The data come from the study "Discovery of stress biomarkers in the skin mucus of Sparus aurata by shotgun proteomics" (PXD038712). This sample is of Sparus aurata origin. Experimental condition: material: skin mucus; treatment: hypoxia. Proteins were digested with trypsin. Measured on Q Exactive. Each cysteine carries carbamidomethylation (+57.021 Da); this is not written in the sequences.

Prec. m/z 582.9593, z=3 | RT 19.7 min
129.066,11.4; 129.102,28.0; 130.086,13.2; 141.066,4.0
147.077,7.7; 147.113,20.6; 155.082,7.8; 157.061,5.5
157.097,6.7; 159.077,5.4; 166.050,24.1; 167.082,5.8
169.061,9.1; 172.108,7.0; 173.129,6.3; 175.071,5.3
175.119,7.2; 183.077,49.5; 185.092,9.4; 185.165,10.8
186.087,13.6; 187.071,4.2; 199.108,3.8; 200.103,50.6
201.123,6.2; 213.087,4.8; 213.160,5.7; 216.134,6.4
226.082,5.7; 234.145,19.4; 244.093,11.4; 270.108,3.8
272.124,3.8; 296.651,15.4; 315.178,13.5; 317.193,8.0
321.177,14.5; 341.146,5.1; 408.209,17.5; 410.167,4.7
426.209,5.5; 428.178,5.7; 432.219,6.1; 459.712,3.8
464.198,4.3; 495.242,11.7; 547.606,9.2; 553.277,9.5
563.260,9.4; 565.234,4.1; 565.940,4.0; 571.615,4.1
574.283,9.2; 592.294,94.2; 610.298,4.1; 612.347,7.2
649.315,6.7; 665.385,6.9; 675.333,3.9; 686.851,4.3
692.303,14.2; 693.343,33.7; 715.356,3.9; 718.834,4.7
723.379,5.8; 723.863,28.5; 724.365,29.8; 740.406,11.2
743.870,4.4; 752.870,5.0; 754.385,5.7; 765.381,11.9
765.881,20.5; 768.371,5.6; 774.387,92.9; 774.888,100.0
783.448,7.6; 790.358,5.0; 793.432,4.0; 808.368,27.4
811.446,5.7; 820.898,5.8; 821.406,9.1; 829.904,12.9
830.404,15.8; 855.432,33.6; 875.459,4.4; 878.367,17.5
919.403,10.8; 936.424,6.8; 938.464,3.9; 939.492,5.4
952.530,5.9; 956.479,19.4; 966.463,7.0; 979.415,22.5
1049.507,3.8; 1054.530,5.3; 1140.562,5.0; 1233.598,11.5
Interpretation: AQTGRPSLQDTPSSSSK
Estimated confidence: firm, 99%
Molecular formula: C70H119N23O29
Theoretical neutral mass: 1745.8544 Da
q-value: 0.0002
Species: Sparus aurata
Precursor neutral mass: 1745.856 Da
Order taken from the database: A1-Q2, G4-R5, P6-S7
Fragment ions: y1-H2O (129.10) | y1-NH3 (130.09) | int(TG-H2O) (141.07) | int(SS-CO) (147.08) | y1 (147.11) | int(SS-H2O) (157.06) | int(PS-CO) (157.10) | int(TG) (159.08) | int(PS-H2O) (167.08) | a2 (172.11) | int(SL-CO) (173.13) | int(SS) (175.07) | b2-NH3 (183.08) | int(PS) (185.09) | int(TP) (199.11) | b2 (200.10) | int(SL) (201.12) | y2-H2O (216.13) | y2 (234.15) | int(QD) (244.09) | int(PSS) (272.12) | y6(2+) (296.65) | int(TGR) (315.18) | y3 (321.18) | b4-NH3 (341.15) | y4 (408.21) | y9-H2O(2+) (459.71) | y5 (495.24) | y6-H2O (574.28) | y6 (592.29) | y7-H2O (675.33) | y7 (693.34) | y14-NH3(2+) (715.36) | y14(2+) (723.86) | y14(2+) M+1 (724.37) | y15-H2O(2+) (765.38) | y15-NH3(2+) (765.88) | y15(2+) (774.39) | y15(2+) M+1 (774.89) | a8 (783.45) | y8-H2O (790.36) | b8-H2O (793.43) | y8 (808.37) | b8 (811.45) | y16-NH3(2+) (829.90) | y16-NH3(2+) M+1 (830.40) | y9-NH3 (919.40) | y9 (936.42) | y10 (1049.51) | b10 (1054.53) | y12 (1233.60)